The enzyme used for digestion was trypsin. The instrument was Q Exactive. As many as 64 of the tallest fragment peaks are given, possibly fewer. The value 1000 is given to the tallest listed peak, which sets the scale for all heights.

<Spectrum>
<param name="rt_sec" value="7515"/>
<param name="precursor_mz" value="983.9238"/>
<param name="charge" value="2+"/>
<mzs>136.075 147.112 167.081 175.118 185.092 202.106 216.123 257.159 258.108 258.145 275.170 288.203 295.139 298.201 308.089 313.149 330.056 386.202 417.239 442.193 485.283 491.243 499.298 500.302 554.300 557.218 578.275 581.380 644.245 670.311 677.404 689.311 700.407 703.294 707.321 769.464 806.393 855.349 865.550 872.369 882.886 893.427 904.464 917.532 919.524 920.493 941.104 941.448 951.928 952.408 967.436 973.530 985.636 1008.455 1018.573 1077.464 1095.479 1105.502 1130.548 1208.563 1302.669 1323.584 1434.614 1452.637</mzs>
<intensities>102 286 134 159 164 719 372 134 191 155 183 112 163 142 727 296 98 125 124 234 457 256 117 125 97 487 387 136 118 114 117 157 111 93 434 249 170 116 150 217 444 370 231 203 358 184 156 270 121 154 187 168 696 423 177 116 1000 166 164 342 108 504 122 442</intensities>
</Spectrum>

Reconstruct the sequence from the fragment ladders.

The precursor at m/z 983.9238, charge 2+, has a neutral mass of 1965.833 Da.

From a start of water plus a proton (19.018), the y ions read from the C-terminal end:
y1 147.112: +128.094 = K
y2 275.170: +128.058 = Q
y4 491.243: +216.073 = a mass that would fit D + T, or E + S
y5 578.275: +87.032 = S
y6 707.321: +129.046 = E
y7 806.393: +99.072 = V
y8 893.427: +87.034 = S
y9 1008.455: +115.028 = D
y10 1095.479: +87.024 = S
y11 1208.563: +113.084 = L/I
y12 1323.584: +115.021 = D
y13 1452.637: +129.053 = E
Subtract the last y ion from the whole peptide (MH+): 514.20 = a stretch of undetermined residues

Beginning at a proton (1.007), read the b ions from the N-terminus:
b ion 644.245: +643.238 = a stretch of undetermined residues
b ion 872.369: +228.124 = a mass that would fit D + L/I, or E + V

So far the sequence reads <gap 514.20>EDLSDSVES<gap 216.073>QK, with masses in place of the unread parts. Mass does not tell L from I, so L stands for either.

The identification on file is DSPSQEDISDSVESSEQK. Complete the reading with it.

514.20 Da is DSPSQ, whose residues add up to 514.202.
216.073 Da is SE, whose residues add up to 216.075.
Calculated mass 1965.829 Da; observed 1965.833 Da.

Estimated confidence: 99%
Fragment assignments: y1 147.112; int SP-H2O 167.081; int SP 185.092; y2-H2O 257.159; int QE 258.108; y2-NH3 258.145; y2 275.170; int PSQ-H2O 295.139; int PSQ 313.149; y3-H2O 386.202; int PSQE 442.193; y4 491.243; int PSQED 557.218; y5 578.275; b6 644.245; y6-H2O 689.311; y6 707.321; y7 806.393; b8-NH3 855.349; b8 872.369; y16^2+ 882.886; y8 893.427; y9 1008.455; y10-H2O 1077.464; y10 1095.479; y11 1208.563; y12 1323.584; y13-H2O 1434.614; y13 1452.637